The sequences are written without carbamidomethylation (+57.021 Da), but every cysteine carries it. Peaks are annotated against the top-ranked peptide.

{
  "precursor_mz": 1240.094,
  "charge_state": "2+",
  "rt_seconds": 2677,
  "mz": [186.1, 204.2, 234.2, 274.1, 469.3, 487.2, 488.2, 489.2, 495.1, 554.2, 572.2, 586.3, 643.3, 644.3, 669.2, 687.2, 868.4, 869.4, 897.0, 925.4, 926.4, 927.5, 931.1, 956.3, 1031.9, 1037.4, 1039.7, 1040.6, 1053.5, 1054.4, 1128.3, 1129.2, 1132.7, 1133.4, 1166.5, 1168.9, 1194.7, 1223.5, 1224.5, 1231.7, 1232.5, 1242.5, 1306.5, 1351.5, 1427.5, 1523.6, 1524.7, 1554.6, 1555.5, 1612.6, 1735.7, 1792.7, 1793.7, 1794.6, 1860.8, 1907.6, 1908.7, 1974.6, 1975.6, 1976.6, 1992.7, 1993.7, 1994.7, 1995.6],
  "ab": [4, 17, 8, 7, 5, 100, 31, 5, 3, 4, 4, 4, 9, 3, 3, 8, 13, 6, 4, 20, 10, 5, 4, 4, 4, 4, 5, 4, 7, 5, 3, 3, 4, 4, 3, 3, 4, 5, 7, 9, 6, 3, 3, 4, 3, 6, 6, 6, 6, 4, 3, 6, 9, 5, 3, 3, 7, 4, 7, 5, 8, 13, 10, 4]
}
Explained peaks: y2+ = 234.2, y5+ = 487.2, y6+ = 586.3, y7+ = 643.3, y9+ = 868.4, y10+ = 925.4, y11+ = 1053.5, y12+ = 1166.5, y13+ = 1223.5, y16+ = 1523.6, y18+ = 1735.7, y19+ = 1792.7, y19++ = 897.0, y24++ = 1132.7, b7+ = 572.2, b8+ = 687.2, b11+ = 956.3, b13+ = 1128.3, b17+ = 1554.6, b22+ = 1992.7, y5-H2O+ = 469.3, b7-H2O+ = 554.2, b8-H2O+ = 669.2, y5+ M+1 = 488.2, y7+ M+1 = 644.3, y9+ M+1 = 869.4, y10+ M+1 = 926.4, y11+ M+1 = 1054.4, y16+ M+1 = 1524.7, b17+ M+1 = 1555.5, y19+ M+1 = 1793.7
Best candidate: GSAGEGLDGPDGDQGLQGPQGVPGVSK
Confidence: 0.99
Mods: none
Formula: C102H163N31O41
Calculated mass: 2478.1623 Da
Share of listed intensity explained: 64%
Bond coverage: 15 of 26
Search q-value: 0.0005
Residues whose order the peaks leave open: G1-A3, G4-L7, P10-D11, G12-D13, P19-Q20, P23-V25, S26-K27

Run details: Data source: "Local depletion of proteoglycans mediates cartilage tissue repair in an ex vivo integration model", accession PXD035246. Biological source: Sus scrofa domesticus. The sample: material: articular cartilage explant; medium: SILAC DMEM with 10% dialyzed FBS, heavy arginine and lysine. Cleavage enzyme: trypsin. Acquisition: HCD on Orbitrap Fusion Lumos. Fragment tolerance: 0.5 m/z.